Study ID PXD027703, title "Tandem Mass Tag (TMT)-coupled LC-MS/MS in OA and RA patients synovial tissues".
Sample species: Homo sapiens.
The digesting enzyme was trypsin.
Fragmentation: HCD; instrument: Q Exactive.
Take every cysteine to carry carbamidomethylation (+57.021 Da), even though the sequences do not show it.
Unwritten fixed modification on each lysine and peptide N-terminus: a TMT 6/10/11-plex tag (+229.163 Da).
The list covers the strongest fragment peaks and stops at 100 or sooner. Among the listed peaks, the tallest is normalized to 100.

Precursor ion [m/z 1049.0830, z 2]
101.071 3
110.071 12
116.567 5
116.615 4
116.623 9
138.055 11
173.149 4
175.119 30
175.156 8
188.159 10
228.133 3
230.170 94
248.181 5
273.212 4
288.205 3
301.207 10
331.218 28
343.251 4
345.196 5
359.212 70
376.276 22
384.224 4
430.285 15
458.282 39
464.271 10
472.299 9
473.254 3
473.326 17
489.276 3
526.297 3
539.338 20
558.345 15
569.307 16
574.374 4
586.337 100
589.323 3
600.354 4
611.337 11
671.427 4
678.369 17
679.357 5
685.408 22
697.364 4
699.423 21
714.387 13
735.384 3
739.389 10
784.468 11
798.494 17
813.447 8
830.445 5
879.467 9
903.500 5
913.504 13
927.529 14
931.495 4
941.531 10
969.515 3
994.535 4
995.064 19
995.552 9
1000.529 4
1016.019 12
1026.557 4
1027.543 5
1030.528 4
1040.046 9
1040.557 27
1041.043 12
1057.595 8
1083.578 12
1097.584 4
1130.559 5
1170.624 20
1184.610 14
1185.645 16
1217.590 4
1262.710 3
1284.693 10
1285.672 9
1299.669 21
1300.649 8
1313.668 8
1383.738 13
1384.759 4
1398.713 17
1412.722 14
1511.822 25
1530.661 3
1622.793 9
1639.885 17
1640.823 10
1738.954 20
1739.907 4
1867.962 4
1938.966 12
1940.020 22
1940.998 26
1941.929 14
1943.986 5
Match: NEIVVTDFHNHSVK
Confidence: 0.98
Mods: only the fixed ones | Elemental formula: C88[13C]8H151N23[15N]2O27 | Error: +4.5 ppm | Share of listed intensity explained: 34% | Cleavages seen: 9 of 13 | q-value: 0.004 | Protein's organism: Homo sapiens | Order not shown by the fragments: N1-E2, T6-D7, F8-H9, H11-S12
What each peak is: 376.276: y1, 699.423: y4, 1097.584: y7, 1313.668: y9, 1412.722: y10, 1511.822: y11, 473.254: b2, 586.337: b3, 685.408: b4, 784.468: b5, 1000.529: b7, 1284.693: b9, 1398.713: b10, 1622.793: b12, 569.307: b3-NH3, 558.345: a3, 1040.046: precursor-H2O^2, 1040.557: precursor-NH3^2, 110.071: Imm-H, 230.170: cleaved tag
Probably mixed in: ELGATECINPQDYK, charge 2, m/z 1048.54; its peaks: 539.338: y2, 600.354: b4, 830.445: b6, 879.467: y5, 1217.590: b9